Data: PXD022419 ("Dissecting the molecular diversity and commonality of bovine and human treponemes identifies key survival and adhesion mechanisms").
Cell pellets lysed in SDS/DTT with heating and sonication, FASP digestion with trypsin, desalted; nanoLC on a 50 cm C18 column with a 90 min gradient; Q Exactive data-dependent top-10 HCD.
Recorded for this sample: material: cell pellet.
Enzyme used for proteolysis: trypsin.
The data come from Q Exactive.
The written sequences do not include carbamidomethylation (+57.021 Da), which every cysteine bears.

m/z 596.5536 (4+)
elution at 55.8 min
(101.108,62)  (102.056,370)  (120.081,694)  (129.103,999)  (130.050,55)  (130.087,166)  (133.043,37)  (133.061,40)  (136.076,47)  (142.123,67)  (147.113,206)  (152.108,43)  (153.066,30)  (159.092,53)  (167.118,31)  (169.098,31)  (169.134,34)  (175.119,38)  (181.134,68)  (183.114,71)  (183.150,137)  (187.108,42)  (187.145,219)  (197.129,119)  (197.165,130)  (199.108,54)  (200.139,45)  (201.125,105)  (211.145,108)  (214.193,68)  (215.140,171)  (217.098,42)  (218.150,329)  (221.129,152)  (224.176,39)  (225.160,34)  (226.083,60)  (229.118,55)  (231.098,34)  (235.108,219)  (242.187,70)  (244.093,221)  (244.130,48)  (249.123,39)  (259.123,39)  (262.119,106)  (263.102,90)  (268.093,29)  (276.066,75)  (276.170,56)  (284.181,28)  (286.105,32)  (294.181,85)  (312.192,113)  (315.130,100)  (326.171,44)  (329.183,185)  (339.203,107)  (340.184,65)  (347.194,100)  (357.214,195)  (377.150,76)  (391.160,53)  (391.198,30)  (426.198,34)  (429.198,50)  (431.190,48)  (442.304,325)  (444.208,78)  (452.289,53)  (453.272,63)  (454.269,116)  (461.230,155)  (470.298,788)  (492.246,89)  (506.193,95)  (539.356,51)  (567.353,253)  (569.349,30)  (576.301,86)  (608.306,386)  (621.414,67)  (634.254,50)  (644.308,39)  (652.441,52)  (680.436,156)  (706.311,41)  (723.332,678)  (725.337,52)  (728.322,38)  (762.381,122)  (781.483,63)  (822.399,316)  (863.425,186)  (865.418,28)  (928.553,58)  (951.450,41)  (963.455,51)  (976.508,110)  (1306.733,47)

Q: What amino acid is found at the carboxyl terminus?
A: K = lysine.

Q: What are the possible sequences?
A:
1) KLDIPLTFKDCTEVDFNEAK - 99%

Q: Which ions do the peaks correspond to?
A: 101.108 -> a1+, 102.056 -> imm E, 120.081 -> imm F, 129.103 -> y1-H2O+, 130.087 -> y1-NH3+, 133.043 -> imm C(cam), 147.113 -> y1+, 183.150 -> int. IP-CO, 187.145 -> int. LT-CO, 197.129 -> int. LT-H2O, 200.139 -> y2-H2O+, 201.125 -> y2-NH3+, 211.145 -> int. IP, 214.193 -> a2+, 215.140 -> int. LT, 218.150 -> y2+, 221.129 -> int. TF-CO, 224.176 -> b2-H2O+, 225.160 -> b2-NH3+, 226.083 -> int. NE-H2O, 229.118 -> int. LD, 231.098 -> int. TE, 235.108 -> int. DF-CO, 242.187 -> b2+, 244.093 -> int. NE, 244.130 -> int. KD, 249.123 -> int. TF, 262.119 -> int. FN, 263.102 -> int. DF, 276.066 -> int. DC, 276.170 -> int. FK, 284.181 -> b5++, 294.181 -> int. PLT-H2O, 312.192 -> int. PLT, 315.130 -> int. NEA, 326.171 -> int. DIP, 329.183 -> y3-H2O+, 339.203 -> b3-H2O+, 340.184 -> b3-NH3+, 347.194 -> y3+, 357.214 -> b3+, 391.160 -> int. FNE, 391.198 -> int. FKD, 442.304 -> a4+, 444.208 -> y4-NH3+, 452.289 -> b4-H2O+, 453.272 -> b4-NH3+, 470.298 -> b4+, 492.246 -> int. TFKD, 506.193 -> int. DFNE, 539.356 -> a5+, 567.353 -> b5+, 608.306 -> y5+, 652.441 -> a6+, 680.436 -> b6+, 706.311 -> y6-NH3+, 723.332 -> y6+, 728.322 -> y12++, 781.483 -> b7+, 822.399 -> y7+, 928.553 -> b8+, 951.450 -> y8+

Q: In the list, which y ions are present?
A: y1, y2, y3, y5, y6, y7, y8 and y12.

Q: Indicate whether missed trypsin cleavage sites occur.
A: Total missed: 2 (after K1 and K9).

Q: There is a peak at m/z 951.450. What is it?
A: m/z 951.450 is labelled y8+, which refers to the last 8 residues (EVDFNEAK), charge 1+.

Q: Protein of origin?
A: Iron-containing alcohol dehydrogenase (FUT82_07395, A0AAE6IT57, Treponema phagedenis), residues 321 to 340; it is shared, with other genes numbering 1.